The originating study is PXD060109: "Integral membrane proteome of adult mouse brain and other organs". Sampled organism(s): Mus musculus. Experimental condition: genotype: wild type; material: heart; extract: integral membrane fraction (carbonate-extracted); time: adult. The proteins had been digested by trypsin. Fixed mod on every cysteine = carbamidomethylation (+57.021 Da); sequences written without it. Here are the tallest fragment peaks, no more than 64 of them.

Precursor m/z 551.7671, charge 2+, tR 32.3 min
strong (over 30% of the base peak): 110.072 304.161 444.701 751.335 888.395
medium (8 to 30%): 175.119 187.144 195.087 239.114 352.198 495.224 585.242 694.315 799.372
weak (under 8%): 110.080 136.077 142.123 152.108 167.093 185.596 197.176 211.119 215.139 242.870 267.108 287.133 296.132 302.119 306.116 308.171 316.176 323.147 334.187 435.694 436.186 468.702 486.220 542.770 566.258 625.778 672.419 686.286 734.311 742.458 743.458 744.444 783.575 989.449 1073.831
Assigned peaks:
ion	m/z
y1 +R	175.12
y2 +E	304.16
y4 +FD	566.26
y5 +Q	694.32
y6 +G	751.34
y7 +H	888.40
y7(2+)	444.70
y8 +T	989.45
y8(2+)	495.22
b2 +IT	215.14
b3 +H	352.20
b7	799.37
y2-NH3	287.13
y6-NH3	734.31
y7-H2O(2+)	435.69
y7-NH3(2+)	436.19
y8-H2O(2+)	486.22
b3-H2O	334.19
a2	187.14
int(HG-CO)	167.09
int(HG)	195.09
int(TH-CO)	211.12
int(TH)	239.11
int(HGQ)	323.15
imm(H)	110.07
Suggested sequence: ITHGQFDER
ID confidence: 99%
Alternatives: none
Modified residues: none
Molecular formula: C47H71N15O16
Calculated monoisotopic mass: 1101.5203 Da
Precursor mass error: -0.6 ppm
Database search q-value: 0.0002
Source protein: Creatine kinase S-type, mitochondrial (Ckmt2, Q6P8J7)
Protein positions: 150-158